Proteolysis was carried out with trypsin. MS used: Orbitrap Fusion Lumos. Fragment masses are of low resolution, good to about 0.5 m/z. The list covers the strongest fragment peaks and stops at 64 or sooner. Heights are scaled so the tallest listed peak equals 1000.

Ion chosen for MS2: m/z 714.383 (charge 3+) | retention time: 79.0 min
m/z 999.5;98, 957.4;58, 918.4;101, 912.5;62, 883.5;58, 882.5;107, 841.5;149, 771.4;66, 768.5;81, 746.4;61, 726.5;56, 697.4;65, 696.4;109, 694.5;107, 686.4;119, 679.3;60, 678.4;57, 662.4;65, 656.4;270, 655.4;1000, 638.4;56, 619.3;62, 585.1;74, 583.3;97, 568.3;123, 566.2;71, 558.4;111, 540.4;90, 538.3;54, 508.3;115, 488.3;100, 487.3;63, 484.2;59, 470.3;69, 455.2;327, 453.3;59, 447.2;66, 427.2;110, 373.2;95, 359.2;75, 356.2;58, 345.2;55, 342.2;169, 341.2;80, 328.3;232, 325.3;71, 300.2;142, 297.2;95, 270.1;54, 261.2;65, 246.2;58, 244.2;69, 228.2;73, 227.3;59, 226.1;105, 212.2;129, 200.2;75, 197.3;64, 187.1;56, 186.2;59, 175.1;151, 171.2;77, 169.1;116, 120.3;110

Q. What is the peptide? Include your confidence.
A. VAGQNLIFEGTENLPAQIAR, probability 0.99

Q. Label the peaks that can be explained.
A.
175.1  y1
246.2  y2
359.2  y3
487.3  y4
244.2  y4²⁺
558.4  y5
655.4  y6
328.3  y6²⁺
768.5  y7
882.5  y8
957.4  y17²⁺
171.2  b2
356.2  b4
583.3  b6
696.4  b7
341.2  y3-H2O
342.2  y3-NH3
540.4  y5-H2O
638.4  y6-NH3
453.3  b5-NH3
679.3  b7-NH3
200.2  a3
656.4  y6 13C
697.4  b7 13C
883.5  y8 13C

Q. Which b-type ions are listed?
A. b2, b4, b6 and b7.

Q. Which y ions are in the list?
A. y1, y2, y3, y4, y5, y6, y7, y8 and y17.

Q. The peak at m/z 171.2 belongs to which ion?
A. The ion observed at m/z 171.2 is b2. It represents the first 2 residues (VA), charge 1+.

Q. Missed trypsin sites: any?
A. No missed sites.